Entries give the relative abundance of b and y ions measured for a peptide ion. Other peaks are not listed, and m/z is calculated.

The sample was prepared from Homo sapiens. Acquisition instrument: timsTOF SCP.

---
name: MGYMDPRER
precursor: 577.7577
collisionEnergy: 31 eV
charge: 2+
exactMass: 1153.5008
mzs: [304.1616, 352.1326, 483.1730, 557.3154, 598.2000, 672.3423, 851.3539, 980.3964, 1023.4677]
intensities: [51, 74, 75, 95, 100, 33, 89, 61, 40]
assignment: ["y2", "b3", "b4", "y4", "b5", "y5", "b7", "b8", "y8"]

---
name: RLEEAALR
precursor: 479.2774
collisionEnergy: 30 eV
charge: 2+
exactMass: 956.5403
mzs: [270.1924, 359.2401, 399.2350, 430.2773, 528.2776, 559.3198, 599.3148, 670.3519, 688.3624, 783.4359, 801.4465]
intensities: [37, 41, 45, 100, 58, 31, 39, 82, 52, 50, 29]
assignment: ["b2", "y3", "b3", "y4", "b4", "y5", "b5", "b6", "y6", "b7", "y7"]

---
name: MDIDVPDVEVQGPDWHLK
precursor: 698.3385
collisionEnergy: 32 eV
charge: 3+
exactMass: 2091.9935
mzs: [247.0747, 360.1588, 475.1857, 490.7511, 574.2542, 583.3351, 698.3621, 760.3806, 795.4148, 809.9149, 852.4363, 867.4283, 923.9703, 980.4948, 981.4838, 1079.5632]
intensities: [33, 38, 62, 54, 31, 30, 27, 100, 35, 4, 19, 48, 36, 58, 19, 23]
assignment: ["b2", "b3", "b4", "y8^2+", "b5", "y4", "y5", "y13^2+", "y6", "y14^2+", "y7", "y15^2+", "y16^2+", "y8", "y17^2+", "y9"]